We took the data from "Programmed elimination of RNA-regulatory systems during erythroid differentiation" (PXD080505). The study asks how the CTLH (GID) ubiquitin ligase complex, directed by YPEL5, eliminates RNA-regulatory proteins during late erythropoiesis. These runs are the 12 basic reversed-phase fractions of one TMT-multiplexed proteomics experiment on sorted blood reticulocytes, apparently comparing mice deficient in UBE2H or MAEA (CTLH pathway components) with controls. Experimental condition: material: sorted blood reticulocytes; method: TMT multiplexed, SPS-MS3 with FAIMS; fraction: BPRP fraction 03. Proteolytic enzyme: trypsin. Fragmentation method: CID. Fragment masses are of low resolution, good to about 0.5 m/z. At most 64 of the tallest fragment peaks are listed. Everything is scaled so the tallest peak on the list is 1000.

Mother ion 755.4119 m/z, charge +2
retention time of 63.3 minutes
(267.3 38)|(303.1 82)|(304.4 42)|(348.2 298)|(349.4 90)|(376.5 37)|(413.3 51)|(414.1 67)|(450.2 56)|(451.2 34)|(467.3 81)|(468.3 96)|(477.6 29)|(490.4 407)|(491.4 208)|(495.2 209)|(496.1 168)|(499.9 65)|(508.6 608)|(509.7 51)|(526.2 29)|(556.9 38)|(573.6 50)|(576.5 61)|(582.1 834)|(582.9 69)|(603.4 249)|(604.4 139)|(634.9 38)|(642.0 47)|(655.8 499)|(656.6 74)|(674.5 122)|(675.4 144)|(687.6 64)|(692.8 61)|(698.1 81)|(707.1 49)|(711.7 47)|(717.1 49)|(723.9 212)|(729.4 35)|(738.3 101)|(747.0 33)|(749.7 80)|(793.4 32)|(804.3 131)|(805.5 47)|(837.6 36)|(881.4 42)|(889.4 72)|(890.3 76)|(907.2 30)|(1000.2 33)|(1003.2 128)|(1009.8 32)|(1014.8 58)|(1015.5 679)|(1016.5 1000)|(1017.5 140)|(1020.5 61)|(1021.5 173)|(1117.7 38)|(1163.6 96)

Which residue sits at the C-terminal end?
K, that is, lysine.

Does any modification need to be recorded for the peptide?
Yes, it is modified: a TMT 6/10/11-plex tag on K11.

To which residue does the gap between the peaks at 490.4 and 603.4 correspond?
Gap: 113.0 | Match: leucine or isoleucine (L/I) | Residue mass: 113.1

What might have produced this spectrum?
{"SLFFPDEAINK[TMT6plex]": "very high"}

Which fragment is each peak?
{"348.2": "b(3)", "467.3": "a(4)", "490.4": "y(2)", "495.2": "b(4)", "508.6": "y(7)++", "582.1": "y(8)++", "603.4": "y(3)", "655.8": "y(9)++", "674.5": "y(4)", "889.4": "b(8)-H2O", "1015.5": "y(7)", "1020.5": "b(9)"}